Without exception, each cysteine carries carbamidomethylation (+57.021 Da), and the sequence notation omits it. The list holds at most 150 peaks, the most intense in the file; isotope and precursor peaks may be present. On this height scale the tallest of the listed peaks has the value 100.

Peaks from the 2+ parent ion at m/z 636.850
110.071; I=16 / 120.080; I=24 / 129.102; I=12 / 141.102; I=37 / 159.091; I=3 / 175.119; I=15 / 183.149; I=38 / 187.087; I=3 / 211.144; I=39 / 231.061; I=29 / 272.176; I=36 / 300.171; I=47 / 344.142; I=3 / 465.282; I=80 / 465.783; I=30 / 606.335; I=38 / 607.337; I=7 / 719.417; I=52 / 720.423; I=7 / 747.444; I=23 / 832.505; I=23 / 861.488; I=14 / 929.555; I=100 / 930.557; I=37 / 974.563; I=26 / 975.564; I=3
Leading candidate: DDLPLINAFVR
Confidence in the match: 99%
Elemental formula: C58H93N15O17 | Theoretical neutral mass: 1271.6874 Da | Intensity explained: 70% | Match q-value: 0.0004 | Species: Pseudomonas putida | Stretches of unproven order: N7-V10
Matched peaks: y1 175.12 | y5 606.34 | y6 719.42 | y7 832.51 | y8 929.56 | y8(2+) 465.28 | b2 231.06 | b3 344.14 | int. LP-CO 183.15 | int. LP 211.14 | imm F 120.08 | y8(2+) isotope 465.78 | y5 isotope 607.34 | y6 isotope 720.42 | y8 isotope 930.56

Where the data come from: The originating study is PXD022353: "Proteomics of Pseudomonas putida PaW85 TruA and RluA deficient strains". This sample is of Pseudomonas putida KT2440 origin. Sample conditions: strain: PaW85 (KT2440 isogenic); material: whole cells; genotype: rluA deletion; medium: M9 glucose + casamino acids; time: mid-log phase. Enzymatic digestion was performed using trypsin. MS instrument: LTQ Orbitrap XL.